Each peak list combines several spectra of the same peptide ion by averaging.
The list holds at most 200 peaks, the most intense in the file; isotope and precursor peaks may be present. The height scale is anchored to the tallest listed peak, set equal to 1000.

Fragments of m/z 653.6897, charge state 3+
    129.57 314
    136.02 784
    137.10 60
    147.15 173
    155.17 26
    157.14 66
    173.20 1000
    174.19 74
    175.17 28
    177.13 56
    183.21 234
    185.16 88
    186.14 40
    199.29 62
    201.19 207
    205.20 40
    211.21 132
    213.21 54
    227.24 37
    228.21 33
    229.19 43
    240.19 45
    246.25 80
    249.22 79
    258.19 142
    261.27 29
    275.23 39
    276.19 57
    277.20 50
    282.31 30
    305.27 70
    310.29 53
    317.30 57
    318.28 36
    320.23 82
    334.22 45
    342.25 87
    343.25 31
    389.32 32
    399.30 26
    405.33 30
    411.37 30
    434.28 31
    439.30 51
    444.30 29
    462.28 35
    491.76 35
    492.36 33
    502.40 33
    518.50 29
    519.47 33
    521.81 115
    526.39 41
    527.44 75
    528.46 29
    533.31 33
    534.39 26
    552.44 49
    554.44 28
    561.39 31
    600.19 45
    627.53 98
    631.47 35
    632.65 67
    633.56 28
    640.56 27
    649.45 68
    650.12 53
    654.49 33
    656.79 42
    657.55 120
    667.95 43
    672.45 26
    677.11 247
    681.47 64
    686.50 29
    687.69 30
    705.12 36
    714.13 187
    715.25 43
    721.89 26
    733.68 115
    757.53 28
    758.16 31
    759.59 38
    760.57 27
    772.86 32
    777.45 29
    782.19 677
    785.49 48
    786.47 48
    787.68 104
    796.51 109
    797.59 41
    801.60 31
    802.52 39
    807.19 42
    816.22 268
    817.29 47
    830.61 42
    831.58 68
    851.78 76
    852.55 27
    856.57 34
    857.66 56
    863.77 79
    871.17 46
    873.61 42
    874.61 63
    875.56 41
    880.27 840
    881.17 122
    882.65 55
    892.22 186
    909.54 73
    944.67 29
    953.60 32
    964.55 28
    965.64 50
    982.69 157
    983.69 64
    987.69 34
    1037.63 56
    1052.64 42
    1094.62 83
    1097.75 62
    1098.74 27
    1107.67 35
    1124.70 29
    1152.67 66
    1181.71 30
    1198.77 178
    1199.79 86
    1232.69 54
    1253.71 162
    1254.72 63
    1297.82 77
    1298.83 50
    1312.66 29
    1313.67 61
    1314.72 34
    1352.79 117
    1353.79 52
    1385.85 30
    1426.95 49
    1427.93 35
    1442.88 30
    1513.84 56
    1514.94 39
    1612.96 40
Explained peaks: 147.15 -> y1 +K, 246.25 -> y2 +V, 317.30 -> y3 +A, 527.44 -> y5 +PL, 796.51 -> y7 +RL, 982.69 -> y9 +GE, 1097.75 -> y10 +D, 1198.77 -> y11 +T, 1297.82 -> y12 +V, 649.45 -> y12(2+), 714.13 -> y13(2+) +E, 787.68 -> y14(2+) +F, 816.22 -> y15(2+) +G, 880.27 -> y17(2+) +GA, 201.19 -> b2 +TV, 258.19 -> b3 +G, 129.57 -> b3(2+), 533.31 -> b6 +AGF, 183.21 -> b2-H2O, 240.19 -> b3-H2O, 173.20 -> a2, 528.46 -> y5 M+1, 797.59 -> y7 M+1, 983.69 -> y9 M+1, 1098.74 -> y10 M+1, 1199.79 -> y11 M+1, 1298.83 -> y12 M+1
Candidate: TVGAGFEVTDGERLPLAVK (99%)
Modified residues: none
Share of listed intensity explained: 38%
Residues whose order the peaks leave open: T1-V2, G11-E12, R13-L14, P15-L16

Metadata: Taxonomy: Zea mays. Fragmented by HCD. MS2 resolution: low (0.5 m/z tolerance).